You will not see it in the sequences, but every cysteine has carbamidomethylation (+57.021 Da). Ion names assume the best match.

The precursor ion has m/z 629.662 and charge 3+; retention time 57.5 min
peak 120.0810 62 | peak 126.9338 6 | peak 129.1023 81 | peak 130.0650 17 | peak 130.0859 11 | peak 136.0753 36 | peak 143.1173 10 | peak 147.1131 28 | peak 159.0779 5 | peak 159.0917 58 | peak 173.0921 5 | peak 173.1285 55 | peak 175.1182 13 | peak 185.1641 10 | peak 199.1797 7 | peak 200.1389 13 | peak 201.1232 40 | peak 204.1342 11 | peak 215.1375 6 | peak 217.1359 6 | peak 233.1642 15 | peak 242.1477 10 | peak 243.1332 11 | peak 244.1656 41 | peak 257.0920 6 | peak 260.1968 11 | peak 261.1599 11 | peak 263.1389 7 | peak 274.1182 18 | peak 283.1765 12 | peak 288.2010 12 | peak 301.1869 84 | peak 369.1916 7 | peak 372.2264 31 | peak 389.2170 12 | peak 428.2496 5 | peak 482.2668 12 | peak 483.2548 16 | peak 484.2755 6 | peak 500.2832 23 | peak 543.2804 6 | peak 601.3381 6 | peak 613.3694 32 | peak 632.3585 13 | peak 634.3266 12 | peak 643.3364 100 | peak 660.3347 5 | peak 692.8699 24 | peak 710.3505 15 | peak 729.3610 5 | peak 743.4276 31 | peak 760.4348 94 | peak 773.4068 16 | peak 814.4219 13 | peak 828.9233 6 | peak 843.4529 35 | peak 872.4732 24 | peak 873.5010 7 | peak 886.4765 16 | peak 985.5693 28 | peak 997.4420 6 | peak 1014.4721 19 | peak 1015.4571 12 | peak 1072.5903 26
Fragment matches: 760.4348 is y7, 301.1869 is y3, 129.1023 is y1-H2O, 120.0810 is imm. F, 159.0917 is imm. W, 613.3694 is y6, 372.2264 is y4, 147.1131 is y1, 500.2832 is y5, 1014.4721 is b9, 483.2548 is y5-NH3, 200.1389 is b2, 389.2170 is int(FLQ), 283.1765 is y3-H2O, 204.1342 is y2, 130.0859 is y1-NH3, 263.1389 is b5-H2O++, 997.4420 is b9-NH3, 543.2804 is b5, 428.2496 is b4, 729.3610 is b6
Sequences that fit:
  AKEVDWNNGIFLQAPGK, 99%
Molecular formula: C86H131N23O25; Calculated mass: 1885.9686 Da; Share of listed intensity explained: 45%; Bonds covered: 12 of 16; Neutral mass: 1885.964 Da; Specificity: one end was not made by the enzyme

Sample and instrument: Proteins were subjected to digestion with trypsin. Note that fragmentation was by HCD.